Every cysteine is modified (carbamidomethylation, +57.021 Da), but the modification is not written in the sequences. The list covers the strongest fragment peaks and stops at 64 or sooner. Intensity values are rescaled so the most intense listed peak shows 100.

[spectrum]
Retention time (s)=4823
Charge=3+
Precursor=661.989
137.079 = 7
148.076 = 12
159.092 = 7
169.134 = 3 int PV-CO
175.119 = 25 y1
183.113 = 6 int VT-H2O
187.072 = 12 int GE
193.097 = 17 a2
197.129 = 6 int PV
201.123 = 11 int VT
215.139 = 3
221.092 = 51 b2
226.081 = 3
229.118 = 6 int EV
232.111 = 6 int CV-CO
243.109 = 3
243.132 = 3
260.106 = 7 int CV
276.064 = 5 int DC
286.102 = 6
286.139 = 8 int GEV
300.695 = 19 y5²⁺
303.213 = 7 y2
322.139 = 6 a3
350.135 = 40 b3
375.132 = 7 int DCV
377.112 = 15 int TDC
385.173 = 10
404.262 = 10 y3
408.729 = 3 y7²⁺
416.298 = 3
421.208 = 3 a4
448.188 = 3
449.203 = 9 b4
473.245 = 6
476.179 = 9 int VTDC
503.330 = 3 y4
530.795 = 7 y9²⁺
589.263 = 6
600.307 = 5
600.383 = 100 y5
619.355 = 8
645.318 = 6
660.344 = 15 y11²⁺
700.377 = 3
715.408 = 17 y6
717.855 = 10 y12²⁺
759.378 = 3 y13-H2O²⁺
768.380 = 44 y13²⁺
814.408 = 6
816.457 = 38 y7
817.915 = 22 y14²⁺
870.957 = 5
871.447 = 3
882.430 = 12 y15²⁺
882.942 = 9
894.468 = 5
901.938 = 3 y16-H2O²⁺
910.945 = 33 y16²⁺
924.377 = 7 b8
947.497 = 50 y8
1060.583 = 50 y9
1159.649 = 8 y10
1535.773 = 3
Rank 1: YGEVTDCVLMTDPVTKR
Confidence in the match: secure
Theoretical neutral mass: 1982.9441 Da; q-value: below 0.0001; Neutral mass: 1982.945 Da; Order not fixed by the main ion series: none

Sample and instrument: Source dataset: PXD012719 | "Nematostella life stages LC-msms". Derived from Nematostella vectensis. Digest: trypsin. Spectra from Q Exactive, fragmentation method HCD.